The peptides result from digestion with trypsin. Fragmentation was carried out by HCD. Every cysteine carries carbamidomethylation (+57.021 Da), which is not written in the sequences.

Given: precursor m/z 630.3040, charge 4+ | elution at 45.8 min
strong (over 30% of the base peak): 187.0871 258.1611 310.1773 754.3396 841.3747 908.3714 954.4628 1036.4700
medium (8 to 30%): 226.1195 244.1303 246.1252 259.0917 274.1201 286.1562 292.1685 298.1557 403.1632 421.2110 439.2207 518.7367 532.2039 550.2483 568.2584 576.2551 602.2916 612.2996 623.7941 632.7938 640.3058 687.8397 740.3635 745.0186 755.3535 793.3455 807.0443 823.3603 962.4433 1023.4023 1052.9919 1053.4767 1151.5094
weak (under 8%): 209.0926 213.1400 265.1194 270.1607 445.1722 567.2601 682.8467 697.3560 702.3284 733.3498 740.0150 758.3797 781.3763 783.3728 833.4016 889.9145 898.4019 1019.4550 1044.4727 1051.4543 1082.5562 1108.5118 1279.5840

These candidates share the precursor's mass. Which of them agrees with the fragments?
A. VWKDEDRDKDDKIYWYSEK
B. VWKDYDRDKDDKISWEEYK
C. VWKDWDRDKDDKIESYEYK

Best fit: B
Matched ions (b and y): 6 for A, 12 for B and 8 for C.

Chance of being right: 0.99
Peak identities: 310.1773 (y2), 439.2207 (y3), 568.2584 (y4), 754.3396 (y5), 841.3747 (y6), 954.4628 (y7), 1082.5562 (y8), 1052.9919 (y16++), 702.3284 (y16+++), 745.0186 (y17+++), 807.0443 (y18+++), 286.1562 (b2), 292.1685 (y2-H2O), 421.2110 (y3-H2O), 550.2483 (y4-H2O), 823.3603 (y6-H2O), 1044.4727 (y16-NH3++), 1108.5118 (y17-NH3++), 258.1611 (a2), 244.1303 (internal KD), 246.1252 (internal SW-CO), 259.0917 (internal EE), 274.1201 (internal SW), 403.1632 (internal SWE), 445.1722 (internal WEE), 532.2039 (internal SWEE)